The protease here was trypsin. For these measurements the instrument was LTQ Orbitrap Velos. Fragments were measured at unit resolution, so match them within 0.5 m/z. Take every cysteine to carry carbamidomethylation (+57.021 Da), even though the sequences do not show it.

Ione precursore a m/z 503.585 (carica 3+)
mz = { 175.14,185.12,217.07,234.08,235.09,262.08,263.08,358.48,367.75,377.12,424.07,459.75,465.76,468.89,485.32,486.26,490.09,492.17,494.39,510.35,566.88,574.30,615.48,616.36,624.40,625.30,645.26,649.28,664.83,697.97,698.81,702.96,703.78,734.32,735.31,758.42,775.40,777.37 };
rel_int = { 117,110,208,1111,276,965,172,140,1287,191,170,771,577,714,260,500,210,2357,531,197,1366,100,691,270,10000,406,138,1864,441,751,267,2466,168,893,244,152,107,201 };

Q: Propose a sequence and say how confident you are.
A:
  NFDLTAIPCANHK[+8.0142], probability 99%

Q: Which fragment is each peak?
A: 234.08 is a2+; 262.08 is b2+; 367.75 is y6++; 465.76 is y12+++; 490.09 is b4+; 566.88 is y10++; 615.48 is y11-H2O++; 624.40 is y11++; 697.97 is y12++; 734.32 is y6+; 735.31 is y6+ M+1; 775.40 is b7+

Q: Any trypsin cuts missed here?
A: Missed sites: 0.

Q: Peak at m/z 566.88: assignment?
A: The peak at m/z 566.88 is assigned to y10++, which represents the last 10 residues (LTAIPCANHK), charge 2+.

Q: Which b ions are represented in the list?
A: b2, b4 and b7.